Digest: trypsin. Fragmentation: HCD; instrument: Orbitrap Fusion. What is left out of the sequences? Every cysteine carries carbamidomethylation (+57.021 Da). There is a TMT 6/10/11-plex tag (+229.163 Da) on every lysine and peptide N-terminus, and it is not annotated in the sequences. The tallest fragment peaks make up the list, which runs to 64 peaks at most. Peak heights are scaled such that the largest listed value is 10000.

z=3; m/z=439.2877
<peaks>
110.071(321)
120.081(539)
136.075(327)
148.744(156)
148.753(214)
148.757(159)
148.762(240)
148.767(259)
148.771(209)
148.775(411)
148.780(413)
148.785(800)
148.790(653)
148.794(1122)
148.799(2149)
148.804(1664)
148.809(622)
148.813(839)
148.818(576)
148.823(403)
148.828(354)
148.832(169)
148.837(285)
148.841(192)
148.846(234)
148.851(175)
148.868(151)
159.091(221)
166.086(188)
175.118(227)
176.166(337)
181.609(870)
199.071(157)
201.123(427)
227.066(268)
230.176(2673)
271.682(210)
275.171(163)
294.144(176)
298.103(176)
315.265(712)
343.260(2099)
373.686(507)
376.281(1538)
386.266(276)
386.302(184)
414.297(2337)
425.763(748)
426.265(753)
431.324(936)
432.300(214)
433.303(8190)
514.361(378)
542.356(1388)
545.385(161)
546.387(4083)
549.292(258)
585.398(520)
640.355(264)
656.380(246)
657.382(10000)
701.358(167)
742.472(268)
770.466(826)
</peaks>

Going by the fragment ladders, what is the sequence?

A neutral mass of 1314.841 Da follows from the precursor at m/z 439.2877 with charge 3+.

Start at 19.018 (water plus a proton) and follow the y series from the C-terminus:
y1 376.281: +357.263 = K(+229.16)
y2 433.303: +57.022 = G
y3 546.387: +113.084 = L/I
MH+ - last y ion: 769.46 = a stretch of undetermined residues

b series, N-terminal end first, starting from the mass of a proton (1.007):
b1 343.260: +342.253 = L/I with the terminal +229.16
b2 414.297: +71.037 = A
b3 542.356: +128.059 = Q
b4 657.382: +115.026 = D
b5 770.466: +113.084 = L/I
The whole peptide (MH+ - H2O) lies 527.37 above the last b ion, matching a stretch of undetermined residues

The spectrum matches LAQDILGK, whose calculated mass is 1314.828 Da. The steps do not tell L from I, so the letters chosen there are not shown by the ladders.

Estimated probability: 99%
Ion assignments:
315.265 a1
343.260 b1
376.281 y1
386.302 a2
414.297 b2
433.303 y2
514.361 a3
542.356 b3
546.387 y3
640.355 b4-NH3
657.382 b4
742.472 a5
770.466 b5